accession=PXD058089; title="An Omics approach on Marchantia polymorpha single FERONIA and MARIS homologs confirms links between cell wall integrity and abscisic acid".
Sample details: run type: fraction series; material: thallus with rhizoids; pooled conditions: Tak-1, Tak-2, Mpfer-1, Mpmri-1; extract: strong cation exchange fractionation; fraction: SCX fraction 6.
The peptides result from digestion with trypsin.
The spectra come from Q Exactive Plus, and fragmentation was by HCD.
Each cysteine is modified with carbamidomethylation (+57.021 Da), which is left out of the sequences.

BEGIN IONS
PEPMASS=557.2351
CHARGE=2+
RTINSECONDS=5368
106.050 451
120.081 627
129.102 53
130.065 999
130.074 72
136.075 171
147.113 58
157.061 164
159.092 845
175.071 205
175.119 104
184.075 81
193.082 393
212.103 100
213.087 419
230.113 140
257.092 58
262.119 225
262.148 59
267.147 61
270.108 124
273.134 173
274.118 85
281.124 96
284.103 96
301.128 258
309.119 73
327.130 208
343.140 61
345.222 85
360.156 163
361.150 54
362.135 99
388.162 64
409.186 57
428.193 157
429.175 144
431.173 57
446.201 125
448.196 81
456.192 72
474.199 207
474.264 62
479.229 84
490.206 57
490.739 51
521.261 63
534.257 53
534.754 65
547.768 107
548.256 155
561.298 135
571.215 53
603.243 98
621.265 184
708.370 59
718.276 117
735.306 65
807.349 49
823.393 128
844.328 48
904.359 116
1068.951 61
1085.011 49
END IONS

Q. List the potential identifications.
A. GGPDFFNWSS (0.99)

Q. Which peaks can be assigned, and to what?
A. 106.050: y1+, 120.081: immonium F, 159.092: immonium W, 175.071: y2-H2O+, 193.082: y2+, 212.103: b3+, 270.108: internal GPD, 309.119: b4-H2O+, 327.130: b4+, 360.156: internal PDF, 361.150: y3-H2O+, 388.162: internal NWS, 409.186: internal FFN, 446.201: a5+, 448.196: internal FNW, 456.192: b5-H2O+, 474.199: b5+, 621.265: b6+, 718.276: b7-NH3+, 735.306: b7+, 807.349: internal PDFFNW, 904.359: b8-NH3+

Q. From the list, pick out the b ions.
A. b3, b4, b5, b6 and b7.

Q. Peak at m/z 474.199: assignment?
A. That peak, m/z 474.199, is b5+: the first 5 residues (GGPDF), charge 1+.

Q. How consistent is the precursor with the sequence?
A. Using the theoretical m/z of 557.2354, one obtains an error of -0.6 ppm.

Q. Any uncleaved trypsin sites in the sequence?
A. The peptide contains none.